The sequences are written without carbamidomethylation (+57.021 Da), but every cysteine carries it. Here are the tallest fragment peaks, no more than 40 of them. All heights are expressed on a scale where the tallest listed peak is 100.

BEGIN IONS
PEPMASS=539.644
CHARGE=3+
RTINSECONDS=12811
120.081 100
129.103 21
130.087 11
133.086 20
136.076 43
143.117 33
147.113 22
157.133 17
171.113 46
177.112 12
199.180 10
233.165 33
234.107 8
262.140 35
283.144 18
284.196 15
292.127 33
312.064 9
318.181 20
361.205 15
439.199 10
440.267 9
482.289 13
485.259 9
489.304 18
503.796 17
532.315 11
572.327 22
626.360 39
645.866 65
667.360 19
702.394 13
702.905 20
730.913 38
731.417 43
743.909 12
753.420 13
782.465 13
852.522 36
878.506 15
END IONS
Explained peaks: 147.113 y1 +K, 262.140 y2 +D, 361.205 y3 +V, 489.304 y4 +K, 626.360 y5 +H, 852.522 y7 +LL, 572.327 y9 2+ +YQ, 645.866 y10 2+ +F, 702.394 y11 2+ +L, 730.913 y12 2+ +G, 130.087 y1-NH3, 482.289 y8-NH3 2+, 129.103 a1, 143.117 int. GL-CO, 171.113 int. GL, 292.127 int. YQ, 318.181 int. GLF, 439.199 int. FYQ, 120.081 F immonium, 136.076 Y immonium, 731.417 y12 2+ iso1
Shortlist: {"(+43.01)-LGLFYQLLHKVDK": "99%"}
Mods: carbamylation on the N-terminus
Formula: C77H121N19O19
Source protein: 2-hydroxyacyl-CoA lyase 2 (ILVBL, A1L0T0)
Taxon: Homo sapiens
Stretches of unproven order: Y5-Q6

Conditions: Taxon: Homo sapiens. Proteolysis: trypsin. The experiment used HCD for fragmentation.